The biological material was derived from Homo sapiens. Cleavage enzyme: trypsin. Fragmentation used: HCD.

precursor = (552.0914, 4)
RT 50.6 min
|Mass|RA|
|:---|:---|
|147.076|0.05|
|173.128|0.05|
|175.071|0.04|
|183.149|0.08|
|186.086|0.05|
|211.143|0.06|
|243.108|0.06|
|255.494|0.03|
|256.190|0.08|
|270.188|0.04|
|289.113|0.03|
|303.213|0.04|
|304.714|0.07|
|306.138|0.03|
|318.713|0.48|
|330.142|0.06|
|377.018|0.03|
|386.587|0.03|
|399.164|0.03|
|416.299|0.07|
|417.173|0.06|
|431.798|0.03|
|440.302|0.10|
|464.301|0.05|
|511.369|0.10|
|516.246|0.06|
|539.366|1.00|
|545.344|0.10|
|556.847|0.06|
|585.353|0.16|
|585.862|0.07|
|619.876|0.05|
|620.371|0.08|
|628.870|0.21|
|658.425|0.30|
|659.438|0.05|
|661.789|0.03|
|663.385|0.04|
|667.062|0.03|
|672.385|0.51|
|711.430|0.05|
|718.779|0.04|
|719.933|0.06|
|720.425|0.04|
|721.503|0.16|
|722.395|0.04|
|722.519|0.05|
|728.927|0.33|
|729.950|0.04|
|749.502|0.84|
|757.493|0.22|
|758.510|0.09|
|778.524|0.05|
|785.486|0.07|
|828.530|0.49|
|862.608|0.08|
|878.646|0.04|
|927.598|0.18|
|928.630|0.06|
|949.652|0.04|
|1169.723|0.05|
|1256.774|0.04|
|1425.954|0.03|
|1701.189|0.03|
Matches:
* LRVAVPLLSSGGQVAVLELRK, 99%
PTMs: none
Error: -0.2 ppm
Bonds covered: 15 of 20
Protein match: Coronin-7 (CORO7, P57737)
Protein's organism: Homo sapiens
Precursor neutral mass: 2204.336 Da
Residues whose order the peaks leave open: L1-A4, G12-Q13, R20-K21
Peak labels:
m/z 147.076: internal SS-CO
m/z 175.071: internal SS
m/z 183.149: internal PL-CO
m/z 186.086: internal GQ
m/z 211.143: internal PL
m/z 243.108: internal GGQ
m/z 289.113: internal SSGG
m/z 303.213: y2
m/z 318.713: b6^2+
m/z 330.142: internal SGGQ
m/z 416.299: y3
m/z 431.798: b8^2+
m/z 440.302: b4
m/z 464.301: y8^2+
m/z 511.369: a5
m/z 539.366: b5
m/z 545.344: y4
m/z 556.847: y10^2+
m/z 585.353: y11^2+
m/z 628.870: y12^2+
m/z 658.425: y5
m/z 663.385: y13-H2O^2+
m/z 672.385: y13^2+
m/z 721.503: a7
m/z 728.927: y14^2+
m/z 749.502: b7
m/z 757.493: y6
m/z 828.530: y7
m/z 927.598: y8